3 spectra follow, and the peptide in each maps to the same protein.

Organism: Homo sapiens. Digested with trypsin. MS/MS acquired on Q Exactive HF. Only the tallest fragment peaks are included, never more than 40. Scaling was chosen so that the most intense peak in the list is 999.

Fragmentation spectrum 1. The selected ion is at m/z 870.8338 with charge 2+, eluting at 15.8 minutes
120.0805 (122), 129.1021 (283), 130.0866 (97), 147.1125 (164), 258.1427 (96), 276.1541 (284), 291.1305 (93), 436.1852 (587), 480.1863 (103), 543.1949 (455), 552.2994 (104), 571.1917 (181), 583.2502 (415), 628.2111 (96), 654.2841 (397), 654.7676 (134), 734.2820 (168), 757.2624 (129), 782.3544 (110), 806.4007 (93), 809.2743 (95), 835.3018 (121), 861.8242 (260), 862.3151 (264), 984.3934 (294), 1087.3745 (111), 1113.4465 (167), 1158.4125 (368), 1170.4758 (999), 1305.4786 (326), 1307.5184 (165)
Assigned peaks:
m/z 1170.4758: y10
m/z 436.1852: y3
m/z 543.1949: a5
m/z 583.2502: y4
m/z 654.2841: y5
m/z 1158.4125: b11
m/z 1305.4786: b12
m/z 984.3934: y8
m/z 276.1541: y2
m/z 129.1021: y1-H2O
m/z 862.3151: prec-NH3^2
m/z 861.8242: prec-H2O^2
m/z 571.1917: b5
m/z 734.2820: y12^2
m/z 1113.4465: y9
m/z 1307.5184: y11
m/z 147.1125: y1
m/z 757.2624: b7
m/z 120.0805: imm F
m/z 835.3018: y14^2
m/z 1087.3745: b10
m/z 782.3544: y6
m/z 130.0866: y1-NH3
m/z 258.1427: y2-H2O
m/z 628.2111: b6
Best hit: ASDC[Carbamidomethyl]HGEDSQAFC[Carbamidomethyl]EK
Confidence: very high
Not ruled out: none close

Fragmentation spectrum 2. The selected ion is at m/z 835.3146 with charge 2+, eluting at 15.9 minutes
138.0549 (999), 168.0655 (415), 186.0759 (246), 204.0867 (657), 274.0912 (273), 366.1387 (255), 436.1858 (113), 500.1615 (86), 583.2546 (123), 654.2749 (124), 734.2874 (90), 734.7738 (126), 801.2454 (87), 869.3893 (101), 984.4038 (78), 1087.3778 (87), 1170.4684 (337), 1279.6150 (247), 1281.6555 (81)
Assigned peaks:
m/z 1170.4684: y10
m/z 654.2749: y11^2
m/z 583.2546: y4
m/z 436.1858: y3
m/z 869.3893: y7
m/z 734.2874: y12^2
m/z 801.2454: b7
m/z 1087.3778: b10
m/z 500.1615: b4
m/z 984.4038: y8
Best hit: SDC[Carbamidomethyl]HGEDSQAFC[Carbamidomethyl]EK
Confidence: very high
Not ruled out: none close

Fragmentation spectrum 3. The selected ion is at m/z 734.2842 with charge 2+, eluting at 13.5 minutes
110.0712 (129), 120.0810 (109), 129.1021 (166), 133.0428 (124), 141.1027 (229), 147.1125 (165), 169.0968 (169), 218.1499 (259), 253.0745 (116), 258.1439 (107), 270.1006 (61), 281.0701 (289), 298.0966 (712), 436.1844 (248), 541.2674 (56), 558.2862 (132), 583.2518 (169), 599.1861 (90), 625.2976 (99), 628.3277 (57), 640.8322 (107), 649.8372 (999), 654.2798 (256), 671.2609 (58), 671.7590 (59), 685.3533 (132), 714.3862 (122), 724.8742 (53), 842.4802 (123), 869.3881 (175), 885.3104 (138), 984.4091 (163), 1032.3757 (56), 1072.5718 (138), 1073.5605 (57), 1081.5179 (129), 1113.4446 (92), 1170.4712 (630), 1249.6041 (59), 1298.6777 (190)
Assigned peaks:
m/z 298.0966: b2
m/z 1170.4712: y10
m/z 654.2798: y5
m/z 436.1844: y3
m/z 869.3881: y7
m/z 583.2518: y4
m/z 129.1021: y1-H2O
m/z 147.1125: y1
m/z 984.4091: y8
m/z 885.3104: b8
m/z 110.0712: imm H
m/z 133.0428: a1
m/z 120.0810: imm F
m/z 258.1439: y2-H2O
m/z 1113.4446: y9
m/z 599.1861: b5
m/z 270.1006: a2
m/z 1032.3757: b9
Best hit: C[Carbamidomethyl]HGEDSQAFC[Carbamidomethyl]EK
Confidence: very high
Not ruled out: none close

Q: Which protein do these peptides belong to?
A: Alpha-2-macroglobulin (A2M, P01023).

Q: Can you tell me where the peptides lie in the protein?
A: ASDCHGEDSQAFCEK (275-289), SDCHGEDSQAFCEK (276-289), CHGEDSQAFCEK (278-289).

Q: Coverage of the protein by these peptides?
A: Coverage by residue: 15 of 1474 (1%).